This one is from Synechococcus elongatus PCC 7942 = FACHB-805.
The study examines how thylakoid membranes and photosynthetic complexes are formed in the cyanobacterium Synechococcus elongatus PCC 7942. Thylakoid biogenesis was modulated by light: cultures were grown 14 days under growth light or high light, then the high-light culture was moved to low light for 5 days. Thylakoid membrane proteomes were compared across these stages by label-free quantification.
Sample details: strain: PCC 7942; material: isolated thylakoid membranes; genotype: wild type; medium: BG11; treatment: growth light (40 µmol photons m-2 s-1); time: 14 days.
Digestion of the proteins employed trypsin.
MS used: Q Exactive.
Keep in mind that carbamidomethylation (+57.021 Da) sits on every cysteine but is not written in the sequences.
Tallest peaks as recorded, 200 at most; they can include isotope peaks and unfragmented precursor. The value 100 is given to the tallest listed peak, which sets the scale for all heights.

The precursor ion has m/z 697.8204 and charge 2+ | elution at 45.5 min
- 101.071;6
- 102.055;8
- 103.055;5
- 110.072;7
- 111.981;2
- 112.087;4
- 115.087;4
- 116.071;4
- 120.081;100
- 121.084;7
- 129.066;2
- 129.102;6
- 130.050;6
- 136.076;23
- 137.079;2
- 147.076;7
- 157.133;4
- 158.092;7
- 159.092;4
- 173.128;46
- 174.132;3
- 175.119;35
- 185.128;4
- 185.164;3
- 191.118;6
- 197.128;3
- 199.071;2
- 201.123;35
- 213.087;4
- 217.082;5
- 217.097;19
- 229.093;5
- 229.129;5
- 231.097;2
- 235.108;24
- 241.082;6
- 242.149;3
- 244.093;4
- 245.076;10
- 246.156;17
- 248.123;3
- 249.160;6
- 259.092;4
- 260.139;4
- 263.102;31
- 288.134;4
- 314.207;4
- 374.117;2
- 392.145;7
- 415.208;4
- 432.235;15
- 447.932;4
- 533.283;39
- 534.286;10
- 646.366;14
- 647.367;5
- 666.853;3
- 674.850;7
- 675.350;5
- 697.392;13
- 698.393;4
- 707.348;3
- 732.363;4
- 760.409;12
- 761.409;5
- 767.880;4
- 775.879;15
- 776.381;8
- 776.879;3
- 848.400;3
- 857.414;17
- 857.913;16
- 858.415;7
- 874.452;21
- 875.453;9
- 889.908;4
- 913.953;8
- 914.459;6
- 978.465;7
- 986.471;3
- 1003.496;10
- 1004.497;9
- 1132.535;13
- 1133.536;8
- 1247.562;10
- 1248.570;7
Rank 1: FDEENNITWAR
Reliability: 99%
Molecular formula: C61H87N17O21
Monoisotopic mass: 1393.6262 Da
Share of listed intensity explained: 58%
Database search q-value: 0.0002
Precursor neutral mass: 1393.626 Da
Fragment matches: 120.081 -> immonium F; 533.283 -> y4; 175.119 -> y1; 263.102 -> b2; 235.108 -> a2; 874.452 -> y7; 246.156 -> y2; 432.235 -> y3; 646.366 -> y5; 1132.535 -> y9; 760.409 -> y6; 1003.496 -> y8; 245.076 -> internal-DE; 1247.562 -> y10; 534.286 -> y4 M+1; 875.453 -> y7 M+1; 1004.497 -> y8 M+1; 102.055 -> immonium E; 1133.536 -> y9 M+1; 392.145 -> b3; 158.092 -> y1-NH3; 121.084 -> immonium F M+1; 1248.570 -> y10 M+1; 241.082 -> internal-EE-H2O; 229.129 -> y2-NH3; 217.082 -> internal-DE-CO; 647.367 -> y5 M+1; 229.093 -> internal-NN; 761.409 -> y6 M+1; 288.134 -> internal-TW; 244.093 -> internal-EN; 112.087 -> immonium R-NH3; 259.092 -> internal-EE; 260.139 -> internal-TW-CO; 415.208 -> y3-NH3; 159.092 -> immonium W; 986.471 -> y8-NH3; 374.117 -> internal-DEE; 231.097 -> internal-EE-CO